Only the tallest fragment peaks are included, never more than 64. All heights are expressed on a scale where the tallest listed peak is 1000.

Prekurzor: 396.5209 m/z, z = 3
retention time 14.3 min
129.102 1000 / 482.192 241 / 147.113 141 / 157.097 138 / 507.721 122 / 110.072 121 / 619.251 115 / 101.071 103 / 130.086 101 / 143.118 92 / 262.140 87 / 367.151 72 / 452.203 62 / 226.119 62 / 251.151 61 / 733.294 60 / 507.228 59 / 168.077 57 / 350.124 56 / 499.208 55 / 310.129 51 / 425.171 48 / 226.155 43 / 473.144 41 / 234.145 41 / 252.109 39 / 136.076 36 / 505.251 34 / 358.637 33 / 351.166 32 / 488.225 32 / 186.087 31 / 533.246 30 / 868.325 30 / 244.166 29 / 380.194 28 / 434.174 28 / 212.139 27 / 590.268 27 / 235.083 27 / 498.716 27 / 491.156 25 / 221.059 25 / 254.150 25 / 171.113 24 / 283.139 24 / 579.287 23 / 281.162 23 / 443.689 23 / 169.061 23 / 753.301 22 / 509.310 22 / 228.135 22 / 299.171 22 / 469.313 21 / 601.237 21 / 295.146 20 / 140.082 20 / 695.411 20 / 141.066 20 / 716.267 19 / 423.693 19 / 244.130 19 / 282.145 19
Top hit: GVQGLNHGM(+31.99)DK
Match confidence: strong, 90%
Modifications: dioxidation on M9
Precursor mass error: +0.7 ppm
Explained intensity: 73%
Protein's organism: Homo sapiens
Measured neutral mass: 1186.541 Da
Interpreted peaks: 129.10 a_2+, 482.19 y_4+, 147.11 y_1+, 157.10 b_2+, 507.72 y_9-NH3++, 110.07 imm H, 619.25 y_5+, 101.07 imm Q, 130.09 y_1-NH3+, 143.12 internal-GL-CO, 262.14 y_2+, 367.15 y_6++, 452.20 y_8++, 733.29 y_6+, 507.23 y_9-H2O++, 310.13 y_5++, 425.17 y_3+, 473.14 internal-HGM(+31.99)D, 252.11 internal-NH, 358.64 y_6-NH3++, 186.09 internal-QG, 221.06 internal-GM(+31.99), 171.11 internal-GL, 443.69 y_8-NH3++, 228.14 internal-VQ, 299.17 internal-QGL, 601.24 y_5-H2O+, 716.27 y_6-NH3+, 423.69 y_7++, 244.13 y_2-H2O+

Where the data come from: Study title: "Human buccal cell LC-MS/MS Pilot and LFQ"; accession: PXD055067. This sample is of Homo sapiens origin. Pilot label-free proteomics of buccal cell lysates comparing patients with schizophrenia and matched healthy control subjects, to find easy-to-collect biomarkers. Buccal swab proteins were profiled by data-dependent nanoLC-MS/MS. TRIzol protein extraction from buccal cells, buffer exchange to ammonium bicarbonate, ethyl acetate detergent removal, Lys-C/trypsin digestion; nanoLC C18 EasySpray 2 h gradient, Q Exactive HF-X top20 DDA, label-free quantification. Sample conditions: material: buccal epithelial cells; clinical group: healthy control. Peptides were produced with trypsin as the protease. Spectra were recorded on Q Exactive HF-X using HCD fragmentation.